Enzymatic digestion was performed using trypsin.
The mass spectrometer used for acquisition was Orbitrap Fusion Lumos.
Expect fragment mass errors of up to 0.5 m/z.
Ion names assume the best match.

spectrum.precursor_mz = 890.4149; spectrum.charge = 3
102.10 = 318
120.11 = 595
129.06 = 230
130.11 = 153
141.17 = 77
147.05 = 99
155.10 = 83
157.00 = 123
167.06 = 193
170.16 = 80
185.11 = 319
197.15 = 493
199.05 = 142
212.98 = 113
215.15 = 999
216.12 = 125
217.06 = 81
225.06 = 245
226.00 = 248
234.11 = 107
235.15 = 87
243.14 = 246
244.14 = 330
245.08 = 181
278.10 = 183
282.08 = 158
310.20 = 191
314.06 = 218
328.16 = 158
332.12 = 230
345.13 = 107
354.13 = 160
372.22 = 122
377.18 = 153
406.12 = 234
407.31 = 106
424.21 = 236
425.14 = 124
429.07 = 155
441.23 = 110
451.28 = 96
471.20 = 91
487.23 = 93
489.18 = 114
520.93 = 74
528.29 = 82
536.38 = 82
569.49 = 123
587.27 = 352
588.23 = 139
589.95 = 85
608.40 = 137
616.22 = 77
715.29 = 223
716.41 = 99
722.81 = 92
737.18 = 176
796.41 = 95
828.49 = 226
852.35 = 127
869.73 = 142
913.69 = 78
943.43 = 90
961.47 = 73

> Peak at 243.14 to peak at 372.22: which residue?
The difference is 129.08, which corresponds to glutamate (E), residue mass 129.04.

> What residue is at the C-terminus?
K (lysine).

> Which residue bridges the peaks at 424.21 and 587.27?
A residue mass of 163.06, that of tyrosine (Y), matches the observed gap of 163.06.

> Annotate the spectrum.
147.05 y1 | 310.20 y2 | 424.21 y3 | 587.27 y4 | 715.29 y5 | 828.49 y6 | 943.43 y7 | 869.73 y13++ | 961.47 y15++ | 243.14 b2 | 372.22 b3 | 129.06 y1-H2O | 354.13 b3-H2O | 616.22 b5-NH3 | 102.10 a1 | 215.15 a2 | 722.81 y11++ or y17-H2O+++ | 120.11 imm. F | 588.23 y4 13C | 716.41 y5 13C

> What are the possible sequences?
- ELENFDPSFFEEIEDLKYNYK (99%)

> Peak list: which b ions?
b2 and b3.

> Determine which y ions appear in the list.
y1, y2, y3, y4, y5, y6, y7, y13 and y15.

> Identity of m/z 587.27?
You are looking at y4 at m/z 587.27, which corresponds to the last 4 residues (YNYK), charge 1+.

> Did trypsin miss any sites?
n = 1; after K17.